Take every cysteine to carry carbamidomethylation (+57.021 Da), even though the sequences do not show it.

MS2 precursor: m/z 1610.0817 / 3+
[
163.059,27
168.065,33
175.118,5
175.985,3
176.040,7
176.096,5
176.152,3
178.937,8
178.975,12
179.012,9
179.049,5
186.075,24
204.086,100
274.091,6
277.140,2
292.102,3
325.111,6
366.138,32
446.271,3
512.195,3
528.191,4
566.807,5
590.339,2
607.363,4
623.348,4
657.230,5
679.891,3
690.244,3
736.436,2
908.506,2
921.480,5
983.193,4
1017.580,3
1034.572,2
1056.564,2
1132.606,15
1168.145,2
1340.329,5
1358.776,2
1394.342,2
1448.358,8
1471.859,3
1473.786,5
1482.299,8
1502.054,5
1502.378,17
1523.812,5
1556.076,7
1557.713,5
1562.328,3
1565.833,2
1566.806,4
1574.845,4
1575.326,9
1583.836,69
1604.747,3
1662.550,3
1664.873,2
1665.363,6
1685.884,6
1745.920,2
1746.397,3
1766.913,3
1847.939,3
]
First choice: LSLHRPALEDLLLGSEANLTCTLTGLR plus an N-glycan near 1865 Da; its composition is open, fairly high, 90%
Precursor neutral mass: 4827.223 Da
Assignments:
| m/z | ion |
|---|---|
| 168.065 | HexNAc-2H2O |
| 175.118 | y1 |
| 186.075 | HexNAc-H2O |
| 204.086 | HexNAc |
| 366.138 | HexHexNAc |
| 446.271 | y4 |
| 528.191 | Hex2HexNAc |
| 566.807 | b10^2 |
| 590.339 | b5-17 |
| 607.363 | b5 |
| 623.348 | b11^2 |
| 679.891 | b12^2 |
| 736.436 | b13^2 |
| 908.506 | b17^2 |
| 921.480 | y8 |
| 1017.580 | b9 |
| 1034.572 | y9 |
| 1132.606 | b10 |
| 1358.776 | b12 |
| 1471.859 | b13 |
| 1482.299 | Y0^2 |
| 1583.836 | Y1^2 |

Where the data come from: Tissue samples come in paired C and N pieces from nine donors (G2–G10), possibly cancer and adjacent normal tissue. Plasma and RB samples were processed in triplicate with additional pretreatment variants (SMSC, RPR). The digest was prepared with trypsin. Fragmentation method: HCD.